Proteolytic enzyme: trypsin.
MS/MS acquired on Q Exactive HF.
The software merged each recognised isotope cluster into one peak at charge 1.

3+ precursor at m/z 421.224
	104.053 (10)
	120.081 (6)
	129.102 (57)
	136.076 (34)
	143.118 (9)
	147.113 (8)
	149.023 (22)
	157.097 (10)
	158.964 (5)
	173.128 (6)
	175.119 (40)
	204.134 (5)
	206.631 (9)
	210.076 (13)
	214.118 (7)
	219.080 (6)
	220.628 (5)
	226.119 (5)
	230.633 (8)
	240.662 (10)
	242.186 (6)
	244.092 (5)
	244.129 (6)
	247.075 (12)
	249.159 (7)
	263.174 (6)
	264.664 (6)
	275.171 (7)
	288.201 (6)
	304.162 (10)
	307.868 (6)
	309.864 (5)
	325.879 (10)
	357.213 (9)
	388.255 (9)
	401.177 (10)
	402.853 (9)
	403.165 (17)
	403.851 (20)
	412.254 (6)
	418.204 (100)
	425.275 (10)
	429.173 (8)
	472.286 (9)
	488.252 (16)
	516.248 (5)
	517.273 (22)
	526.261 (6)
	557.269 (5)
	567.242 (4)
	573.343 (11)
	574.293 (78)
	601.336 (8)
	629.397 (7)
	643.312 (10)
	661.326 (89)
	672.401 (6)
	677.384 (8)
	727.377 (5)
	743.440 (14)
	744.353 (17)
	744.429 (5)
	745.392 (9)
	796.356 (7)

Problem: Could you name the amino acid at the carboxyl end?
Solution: Arginine, i.e. R.

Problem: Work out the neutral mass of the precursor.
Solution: Take the m/z, subtract 1.00728, multiply what remains by 3, and you get 1260.650 Da.

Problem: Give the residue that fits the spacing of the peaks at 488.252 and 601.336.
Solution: Difference 113.084, in line with leucine or isoleucine (L/I) (residue mass 113.084).

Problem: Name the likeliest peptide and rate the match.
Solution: LKDMLSGVNER
Assignment confidence: 0.98

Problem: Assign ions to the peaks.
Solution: 175.119 y1; 304.162 y2; 418.204 y3; 517.273 y4; 574.293 y5; 661.326 y6; 242.186 b2; 357.213 b3; 488.252 b4; 601.336 b5; 745.392 b7; 401.177 y3-17; 557.269 y5-17; 643.312 y6-18; 727.377 b7-18; 573.343 a5; 129.102 internal-GV-28; 157.097 internal-GV; 214.118 internal-VN; 219.080 internal-DM-28; 244.092 internal-NE; 244.129 internal-KD; 247.075 internal-DM; 104.053 imm(M)